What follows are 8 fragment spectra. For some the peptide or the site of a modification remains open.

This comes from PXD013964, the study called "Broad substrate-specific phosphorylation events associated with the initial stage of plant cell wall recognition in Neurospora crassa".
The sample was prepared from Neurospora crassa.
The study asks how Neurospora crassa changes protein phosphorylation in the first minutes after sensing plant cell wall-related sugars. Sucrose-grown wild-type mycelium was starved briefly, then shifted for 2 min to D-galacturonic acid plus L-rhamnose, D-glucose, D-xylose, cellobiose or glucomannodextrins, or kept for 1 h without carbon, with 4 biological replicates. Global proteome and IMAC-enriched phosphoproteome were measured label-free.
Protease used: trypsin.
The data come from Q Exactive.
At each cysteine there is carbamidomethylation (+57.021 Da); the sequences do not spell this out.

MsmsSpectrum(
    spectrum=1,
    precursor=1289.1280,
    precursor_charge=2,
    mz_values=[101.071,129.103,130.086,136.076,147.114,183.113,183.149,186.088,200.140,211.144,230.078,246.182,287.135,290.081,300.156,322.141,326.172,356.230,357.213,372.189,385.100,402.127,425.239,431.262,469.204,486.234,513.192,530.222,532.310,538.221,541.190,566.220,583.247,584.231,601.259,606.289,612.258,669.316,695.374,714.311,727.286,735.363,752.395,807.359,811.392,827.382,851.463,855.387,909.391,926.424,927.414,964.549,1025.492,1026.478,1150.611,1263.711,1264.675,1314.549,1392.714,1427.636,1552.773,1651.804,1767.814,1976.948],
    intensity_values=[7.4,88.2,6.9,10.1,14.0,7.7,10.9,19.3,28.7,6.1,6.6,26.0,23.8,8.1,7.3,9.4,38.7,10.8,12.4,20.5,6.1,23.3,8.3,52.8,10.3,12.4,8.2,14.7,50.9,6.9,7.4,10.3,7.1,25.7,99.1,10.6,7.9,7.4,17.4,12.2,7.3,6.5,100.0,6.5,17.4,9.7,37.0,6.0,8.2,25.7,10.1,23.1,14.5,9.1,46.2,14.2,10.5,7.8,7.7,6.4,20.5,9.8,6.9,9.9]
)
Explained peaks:
147.11 → y1+
246.18 → y2+
431.26 → y4+
532.31 → y5+
695.37 → y6+
752.40 → y7+
851.46 → y8+
964.55 → y9+
1150.61 → y11+
1552.77 → y14+
200.14 → b2+
372.19 → b4+
486.23 → b5+
601.26 → b6+
811.39 → b8+
926.42 → b9+
1025.49 → b10+
807.36 → b15++
129.10 → y1-H2O+
130.09 → y1-NH3+
356.23 → y3-H2O+
357.21 → y3-NH3+
735.36 → y7-NH3+
183.11 → b2-NH3+
469.20 → b5-NH3+
583.25 → b6-H2O+
584.23 → b6-NH3+
909.39 → b9-NH3+
855.39 → b16-NH3++
183.15 → internal-PL-CO
186.09 → internal-GQ
211.14 → internal-PL
230.08 → internal-DN
287.14 → internal-TGQ
290.08 → internal-CE
300.16 → internal-EIG
322.14 → internal-GYT
326.17 → internal-DPL
402.13 → internal-GDND
425.24 → internal-PLDV
714.31 → internal-PLDVCE
101.07 → Imm-Q
136.08 → Imm-Y
Possible peptides:
1) AKGDNDPLDVCEIGELVGYTGQVK [99%]
Order not fixed by the main ion series: A1-K2, G3-D4, P7-L8, C11-I13, G14-E15, G21-Q22

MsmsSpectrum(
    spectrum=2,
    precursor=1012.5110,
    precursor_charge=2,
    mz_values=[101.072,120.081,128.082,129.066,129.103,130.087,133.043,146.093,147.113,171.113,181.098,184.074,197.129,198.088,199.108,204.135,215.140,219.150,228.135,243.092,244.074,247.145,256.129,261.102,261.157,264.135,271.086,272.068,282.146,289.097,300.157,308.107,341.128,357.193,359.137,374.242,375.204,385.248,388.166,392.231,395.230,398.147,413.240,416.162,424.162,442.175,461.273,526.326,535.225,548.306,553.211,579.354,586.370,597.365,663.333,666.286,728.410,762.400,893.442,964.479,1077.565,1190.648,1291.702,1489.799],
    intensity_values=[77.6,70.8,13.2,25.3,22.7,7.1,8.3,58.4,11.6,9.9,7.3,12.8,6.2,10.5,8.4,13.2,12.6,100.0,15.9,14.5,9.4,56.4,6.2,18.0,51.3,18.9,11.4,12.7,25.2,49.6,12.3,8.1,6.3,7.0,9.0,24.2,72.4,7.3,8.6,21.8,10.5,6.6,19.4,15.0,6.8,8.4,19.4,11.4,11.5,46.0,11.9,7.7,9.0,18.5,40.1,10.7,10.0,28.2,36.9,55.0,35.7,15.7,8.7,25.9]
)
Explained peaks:
147.11 → y1+
204.14 → y2+
261.16 → y3+
374.24 → y4+
461.27 → y5+
548.31 → y6+
663.33 → y7+
762.40 → y8+
893.44 → y9+
964.48 → y10+
1077.57 → y11+
1190.65 → y12+
1291.70 → y13+
1489.80 → y15+
247.15 → b2+
375.20 → b3+
129.10 → y1-H2O+
130.09 → y1-NH3+
357.19 → b3-H2O+
219.15 → a2+
171.11 → internal-IG
181.10 → internal-PT-H2O
197.13 → internal-TL-H2O
199.11 → internal-PT
215.14 → internal-TL
228.14 → internal-VQ
261.10 → internal-QC-CO
282.15 → internal-PTT-H2O
289.10 → internal-QC
300.16 → internal-PTT
341.13 → internal-CPT-H2O
359.14 → internal-CPT
388.17 → internal-VQC
413.24 → internal-PTTL
526.33 → internal-PTTLL
597.37 → internal-PTTLLA
101.07 → Imm-Q
120.08 → Imm-F
133.04 → Imm-C(cam)
Possible peptides:
1) FVQCPTTLLAMVDSSIGGK [99%]
Order not fixed by the main ion series: F1-V2, P5-T6

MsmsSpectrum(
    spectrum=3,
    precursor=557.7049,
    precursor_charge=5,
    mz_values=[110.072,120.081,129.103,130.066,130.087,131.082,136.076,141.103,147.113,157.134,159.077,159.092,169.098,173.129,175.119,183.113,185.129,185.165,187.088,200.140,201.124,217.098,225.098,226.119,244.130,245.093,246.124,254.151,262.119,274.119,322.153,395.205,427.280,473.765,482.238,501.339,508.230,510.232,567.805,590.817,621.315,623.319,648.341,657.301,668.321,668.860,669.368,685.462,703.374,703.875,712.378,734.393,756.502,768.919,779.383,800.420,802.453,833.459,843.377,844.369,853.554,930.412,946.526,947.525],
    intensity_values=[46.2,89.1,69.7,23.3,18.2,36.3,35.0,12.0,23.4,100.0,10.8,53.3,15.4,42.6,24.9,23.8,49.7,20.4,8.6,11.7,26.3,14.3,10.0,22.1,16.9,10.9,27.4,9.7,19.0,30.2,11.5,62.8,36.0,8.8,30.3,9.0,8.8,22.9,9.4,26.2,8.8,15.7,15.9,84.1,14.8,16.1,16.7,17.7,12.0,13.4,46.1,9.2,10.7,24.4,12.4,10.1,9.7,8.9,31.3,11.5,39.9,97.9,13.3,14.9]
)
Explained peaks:
147.11 → y1+
946.53 → y9+
473.77 → y9++
590.82 → y11++
668.86 → y13++
712.38 → y14++
768.92 → y15++
201.12 → b2+
779.38 → b7+
129.10 → y1-H2O+
130.09 → y1-NH3+
703.37 → y14-H2O++
183.11 → b2-H2O+
254.15 → b3-H2O+
173.13 → a2+
226.12 → internal-AGP
244.13 → internal-SGV
322.15 → internal-PSH
508.23 → internal-PSHW
621.32 → internal-PSHWL
110.07 → Imm-H
136.08 → Imm-Y
159.09 → Imm-W
669.37 → y13++ isotope
703.88 → y14-H2O++ isotope
947.53 → y9+ isotope
Possible peptides:
1) LSAPSHWLLDKLSGVYAPRPSAGPHK [90%]
Order not fixed by the main ion series: L1-S2, A3-W7, L8-K11, G14-V15, Y16-A17, P18-H25

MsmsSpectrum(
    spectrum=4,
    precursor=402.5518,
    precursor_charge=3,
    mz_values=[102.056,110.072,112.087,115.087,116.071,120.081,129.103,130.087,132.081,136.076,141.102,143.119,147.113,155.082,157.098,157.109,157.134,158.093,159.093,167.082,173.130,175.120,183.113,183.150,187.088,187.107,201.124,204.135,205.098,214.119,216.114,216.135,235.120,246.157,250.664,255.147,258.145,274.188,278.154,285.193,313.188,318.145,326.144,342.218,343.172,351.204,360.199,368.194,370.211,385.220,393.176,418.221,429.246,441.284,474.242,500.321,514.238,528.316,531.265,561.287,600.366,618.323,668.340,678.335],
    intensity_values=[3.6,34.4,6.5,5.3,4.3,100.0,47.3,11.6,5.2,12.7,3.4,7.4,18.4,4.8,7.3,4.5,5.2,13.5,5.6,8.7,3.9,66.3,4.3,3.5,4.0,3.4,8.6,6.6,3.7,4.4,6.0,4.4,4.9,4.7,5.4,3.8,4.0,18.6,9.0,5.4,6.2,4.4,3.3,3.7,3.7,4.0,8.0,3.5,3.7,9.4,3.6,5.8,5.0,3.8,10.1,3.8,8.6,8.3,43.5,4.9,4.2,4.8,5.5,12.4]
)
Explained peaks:
175.12 → y1+
246.16 → y2+
360.20 → y3+
474.24 → y4+
531.27 → y5+
678.34 → y6+
216.14 → b2+
429.25 → b5+
528.32 → b6+
157.11 → y1-H2O+
158.09 → y1-NH3+
343.17 → y3-NH3+
514.24 → y5-NH3+
255.15 → b3-H2O+
500.32 → a6+
129.10 → internal-GV-CO
157.10 → internal-GV
205.10 → internal-FG
214.12 → internal-GVG
285.19 → internal-KGV
313.19 → internal-GVGV
112.09 → Imm-R-NH3
120.08 → Imm-F
Possible peptides:
1) SKGVGVFGNNAR [99%]
Order not fixed by the main ion series: S1-K2, G3-G5

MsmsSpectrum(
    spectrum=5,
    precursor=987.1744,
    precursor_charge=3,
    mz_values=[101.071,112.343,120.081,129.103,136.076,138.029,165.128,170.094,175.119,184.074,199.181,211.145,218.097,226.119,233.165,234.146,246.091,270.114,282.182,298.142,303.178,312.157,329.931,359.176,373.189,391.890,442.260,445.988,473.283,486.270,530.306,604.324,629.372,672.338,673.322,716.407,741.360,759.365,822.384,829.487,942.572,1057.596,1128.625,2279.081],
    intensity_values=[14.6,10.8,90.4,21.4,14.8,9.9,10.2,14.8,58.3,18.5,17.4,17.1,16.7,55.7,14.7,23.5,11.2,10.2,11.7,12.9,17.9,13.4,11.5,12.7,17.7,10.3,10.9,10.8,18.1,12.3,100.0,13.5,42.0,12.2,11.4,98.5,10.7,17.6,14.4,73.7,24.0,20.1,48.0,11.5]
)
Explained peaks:
175.12 → y1+
303.18 → y3+
473.28 → y5+
530.31 → y6+
629.37 → y7+
716.41 → y8+
829.49 → y9+
942.57 → y10+
1057.60 → y11+
1128.63 → y12+
211.15 → internal-PL
226.12 → internal-PQ
282.18 → internal-PLA
373.19 → internal-PQF
486.27 → internal-PQFL
672.34 → internal-PQFLAD
101.07 → Imm-Q
120.08 → Imm-F
Possible peptides:
1) GMPLASEMLDTISPQFLADLLSVGAVGAR [90%]
Order not fixed by the main ion series: G1-L17, A25-V26, G27-A28

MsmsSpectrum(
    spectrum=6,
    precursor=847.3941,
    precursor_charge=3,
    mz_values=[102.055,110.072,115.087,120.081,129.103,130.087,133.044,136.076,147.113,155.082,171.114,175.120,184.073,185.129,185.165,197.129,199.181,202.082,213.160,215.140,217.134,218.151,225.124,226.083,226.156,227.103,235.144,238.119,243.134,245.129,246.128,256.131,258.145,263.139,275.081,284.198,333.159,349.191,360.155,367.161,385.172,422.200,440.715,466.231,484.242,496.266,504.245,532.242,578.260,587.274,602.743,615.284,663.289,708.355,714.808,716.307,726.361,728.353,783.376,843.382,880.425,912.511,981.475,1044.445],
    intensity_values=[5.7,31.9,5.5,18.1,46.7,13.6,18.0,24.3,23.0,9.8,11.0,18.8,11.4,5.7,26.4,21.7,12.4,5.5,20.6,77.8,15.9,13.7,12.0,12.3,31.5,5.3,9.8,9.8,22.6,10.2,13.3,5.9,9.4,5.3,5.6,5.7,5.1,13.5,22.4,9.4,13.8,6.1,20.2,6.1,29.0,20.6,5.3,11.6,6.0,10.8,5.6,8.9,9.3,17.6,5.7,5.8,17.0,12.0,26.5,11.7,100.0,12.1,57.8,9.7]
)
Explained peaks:
147.11 → y1+
218.15 → y2+
349.19 → y3+
496.27 → y4+
783.38 → y7+
880.43 → y8+
440.72 → y8++
981.48 → y9+
243.13 → b2+
726.36 → b6+
129.10 → y1-H2O+
130.09 → y1-NH3+
225.12 → b2-H2O+
708.36 → b6-H2O+
578.26 → b10-NH3++
714.81 → b12-H2O++
102.06 → a1+
215.14 → a2+
155.08 → internal-PG
184.07 → internal-SN-H2O
202.08 → internal-SN
217.13 → internal-PF-CO
226.16 → internal-PK
227.10 → internal-EP
238.12 → internal-TPG-H2O
245.13 → internal-PF
256.13 → internal-TPG
258.15 → internal-KE
275.08 → internal-NC
360.16 → internal-PFD
385.17 → internal-PGTE
484.24 → internal-PKEE
532.24 → internal-PGTEF
120.08 → Imm-F
133.04 → Imm-C(cam)
Possible peptides:
1) ELPKEEPFDSNCITPGTEFMAK [90%]
Order not fixed by the main ion series: E1-L2, P3-E6, P7-I13, G16-E18

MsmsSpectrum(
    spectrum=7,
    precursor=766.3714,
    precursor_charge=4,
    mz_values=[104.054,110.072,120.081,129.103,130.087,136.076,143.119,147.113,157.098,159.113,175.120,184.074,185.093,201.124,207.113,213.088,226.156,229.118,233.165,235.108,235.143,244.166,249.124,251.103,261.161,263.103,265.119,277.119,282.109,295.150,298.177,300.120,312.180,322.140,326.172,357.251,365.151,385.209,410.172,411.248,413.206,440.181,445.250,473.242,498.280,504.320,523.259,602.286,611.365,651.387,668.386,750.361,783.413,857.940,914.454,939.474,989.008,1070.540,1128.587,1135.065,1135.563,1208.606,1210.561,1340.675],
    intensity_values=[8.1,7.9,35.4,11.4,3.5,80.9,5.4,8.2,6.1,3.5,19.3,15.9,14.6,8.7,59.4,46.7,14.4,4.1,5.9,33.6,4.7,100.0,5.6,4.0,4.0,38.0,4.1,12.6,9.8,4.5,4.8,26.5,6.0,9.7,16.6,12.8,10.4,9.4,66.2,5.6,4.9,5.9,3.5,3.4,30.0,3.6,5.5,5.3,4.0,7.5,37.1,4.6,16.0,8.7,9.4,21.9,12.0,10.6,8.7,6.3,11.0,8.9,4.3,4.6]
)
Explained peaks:
175.12 → y1+
312.18 → y2+
411.25 → y3+
498.28 → y4+
611.37 → y5+
668.39 → y6+
783.41 → y7+
914.45 → y8+
1128.59 → y10+
1340.68 → y12+
857.94 → y15++
939.47 → y16++
989.01 → y17++
1070.54 → y18++
1135.07 → y19++
1208.61 → y20++
235.11 → b2+
322.14 → b3+
295.15 → y2-NH3+
207.11 → a2+
157.10 → internal-SP-CO
185.09 → internal-SP
201.12 → internal-IS
213.09 → internal-PD
229.12 → internal-DI
233.17 → internal-IF-CO
249.12 → internal-FE-CO
251.10 → internal-YS
261.16 → internal-IF
277.12 → internal-FE
282.11 → internal-SPD-H2O
300.12 → internal-SPD
326.17 → internal-PDI
413.21 → internal-SPDI
440.18 → internal-FEY
473.24 → internal-PDIF
602.29 → internal-PDIFE
104.05 → Imm-M
110.07 → Imm-H
120.08 → Imm-F
136.08 → Imm-Y
1135.56 → y19++ isotope
Possible peptides:
1) AYSPDIFEYVYFARPDTIMDGISVHR [99%]
Order not fixed by the main ion series: A1-Y2, P4-I6, F12-R14, P15-D16, T17-I18

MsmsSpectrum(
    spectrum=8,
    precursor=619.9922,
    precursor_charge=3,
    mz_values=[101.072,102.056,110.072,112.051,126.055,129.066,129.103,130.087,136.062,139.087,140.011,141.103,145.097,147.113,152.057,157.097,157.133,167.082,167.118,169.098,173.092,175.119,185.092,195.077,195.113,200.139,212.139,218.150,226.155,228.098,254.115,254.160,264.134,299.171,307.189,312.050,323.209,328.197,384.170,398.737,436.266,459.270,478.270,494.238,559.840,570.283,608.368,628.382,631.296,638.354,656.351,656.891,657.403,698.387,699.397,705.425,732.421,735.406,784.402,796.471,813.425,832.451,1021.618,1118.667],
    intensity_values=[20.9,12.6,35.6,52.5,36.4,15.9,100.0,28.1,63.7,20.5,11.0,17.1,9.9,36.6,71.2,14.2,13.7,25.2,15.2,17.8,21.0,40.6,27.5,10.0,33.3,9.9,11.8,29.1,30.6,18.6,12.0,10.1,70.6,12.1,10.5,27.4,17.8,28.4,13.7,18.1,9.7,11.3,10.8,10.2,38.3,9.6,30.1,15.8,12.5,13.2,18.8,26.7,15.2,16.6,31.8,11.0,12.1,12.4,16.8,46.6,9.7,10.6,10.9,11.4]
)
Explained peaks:
175.12 → y1+
628.38 → y6+
796.47 → y8+
398.74 → y8++
1021.62 → y10+
1118.67 → y11+
559.84 → y11++
608.37 → y12++
656.89 → y13++
705.43 → y14++
185.09 → b2+
167.08 → b2-H2O+
254.12 → b3-H3PO4+
157.10 → a2+
323.21 → internal-PPK
Possible peptides:
1) SPS[+79.9663]PPPPPPKPAGPTVVR [65%]
2) S[+79.9663]PSPPPPPPKPAGPTVVR [30%]
The doubt is over which residue is modified.